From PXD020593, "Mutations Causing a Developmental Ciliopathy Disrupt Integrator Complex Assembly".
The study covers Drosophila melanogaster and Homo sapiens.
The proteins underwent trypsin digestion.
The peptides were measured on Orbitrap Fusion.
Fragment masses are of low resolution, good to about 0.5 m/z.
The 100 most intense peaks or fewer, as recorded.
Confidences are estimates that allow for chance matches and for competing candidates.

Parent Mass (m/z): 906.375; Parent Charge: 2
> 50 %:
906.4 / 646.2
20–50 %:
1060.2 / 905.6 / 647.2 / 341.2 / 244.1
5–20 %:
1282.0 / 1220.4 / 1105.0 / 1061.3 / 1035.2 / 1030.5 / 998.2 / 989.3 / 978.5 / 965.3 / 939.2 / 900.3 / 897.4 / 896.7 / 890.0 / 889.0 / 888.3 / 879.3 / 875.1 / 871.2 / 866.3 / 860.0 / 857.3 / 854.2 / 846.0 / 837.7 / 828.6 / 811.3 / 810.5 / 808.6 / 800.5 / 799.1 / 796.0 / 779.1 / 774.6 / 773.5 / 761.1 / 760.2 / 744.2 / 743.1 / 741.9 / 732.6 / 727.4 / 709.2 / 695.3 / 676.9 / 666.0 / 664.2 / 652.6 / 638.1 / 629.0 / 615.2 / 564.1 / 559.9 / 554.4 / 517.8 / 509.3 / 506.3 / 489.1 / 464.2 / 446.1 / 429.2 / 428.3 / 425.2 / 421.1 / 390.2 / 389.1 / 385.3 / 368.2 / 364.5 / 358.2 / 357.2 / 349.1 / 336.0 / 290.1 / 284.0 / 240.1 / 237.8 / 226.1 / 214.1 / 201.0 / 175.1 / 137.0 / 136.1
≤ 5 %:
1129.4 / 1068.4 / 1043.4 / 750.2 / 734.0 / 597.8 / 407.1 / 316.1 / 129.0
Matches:
- ENYGQC(+57.02)ATQNPQMDR, 0.99
Modified residues: carbamidomethylation on C6
Molecular formula: C71H110N24O28S2
Theoretical neutral mass: 1810.7363 Da
Matched intensity: 32%
Backbone bonds with an ion: 12 of 14
Neutral mass: 1810.735 Da
Order not fixed by the main ion series: E1-N2, P11-Q12
Fragment annotation: 646.2 y5, 244.1 b2, 647.2 y5 iso1, 1060.2 y9, 760.2 y6, 136.1 imm Y, 175.1 y1, 1220.4 y10, 989.3 y8, 1035.2 b9-17, 761.1 y6 iso1, 421.1 y3, 226.1 b2-18, 446.1 b4-18, 290.1 y2, 888.3 y7, 897.4 precursor-18^2, 389.1 b3-18, 464.2 b4, 564.1 a5, 1061.3 y9 iso1, 734.0 b6-18, 407.1 b3